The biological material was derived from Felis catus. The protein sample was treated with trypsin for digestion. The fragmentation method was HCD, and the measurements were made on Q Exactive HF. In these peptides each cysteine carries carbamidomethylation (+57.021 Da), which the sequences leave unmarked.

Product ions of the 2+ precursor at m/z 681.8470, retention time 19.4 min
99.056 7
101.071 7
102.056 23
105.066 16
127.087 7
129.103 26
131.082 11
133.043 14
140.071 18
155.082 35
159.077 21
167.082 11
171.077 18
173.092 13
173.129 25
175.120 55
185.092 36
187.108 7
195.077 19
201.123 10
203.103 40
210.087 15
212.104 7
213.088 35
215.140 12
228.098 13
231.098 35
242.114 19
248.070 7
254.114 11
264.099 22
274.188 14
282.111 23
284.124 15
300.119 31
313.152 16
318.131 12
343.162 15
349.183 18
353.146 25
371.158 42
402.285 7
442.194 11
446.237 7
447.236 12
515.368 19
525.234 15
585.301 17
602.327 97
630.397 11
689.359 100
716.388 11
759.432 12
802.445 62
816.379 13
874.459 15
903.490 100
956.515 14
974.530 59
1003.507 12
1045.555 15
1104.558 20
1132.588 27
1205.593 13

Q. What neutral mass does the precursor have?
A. Computed: 1361.679 Da. Method: (m/z − 1.00728) × 2.

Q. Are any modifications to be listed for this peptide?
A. The answer is no.

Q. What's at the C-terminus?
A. R, arginine.

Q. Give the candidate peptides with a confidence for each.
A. ETSAATLSPGVSSR [confident]

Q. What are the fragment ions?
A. 689.359 y7, 903.490 y9, 602.327 y6, 802.445 y8, 974.530 y10, 175.120 y1, 371.158 b4-H2O, 203.103 a2, 185.092 int. SP, 155.082 int. PG, 213.088 b2-H2O, 231.098 b2, 300.119 b3-H2O, 1132.588 y12, 173.129 int. LS-CO, 102.056 a1, 159.077 int. SA, 242.114 int. SPG, 349.183 y3, 585.301 y6-NH3, 1045.555 y11, 956.515 y10-H2O, 173.092 int. AT, 215.140 int. TL, 318.131 b3, 442.194 b5-H2O, 167.082 int. SP-H2O, 131.082 int. SA-CO, 201.123 int. LS, 187.108 int. VS, 127.087 int. PG-CO

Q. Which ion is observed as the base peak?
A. The ion y7 gives the peak at m/z 689.359; it corresponds to the last 7 residues (SPGVSSR), charge 1+.

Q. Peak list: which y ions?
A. y1, y3, y6, y7, y8, y9, y10, y11 and y12.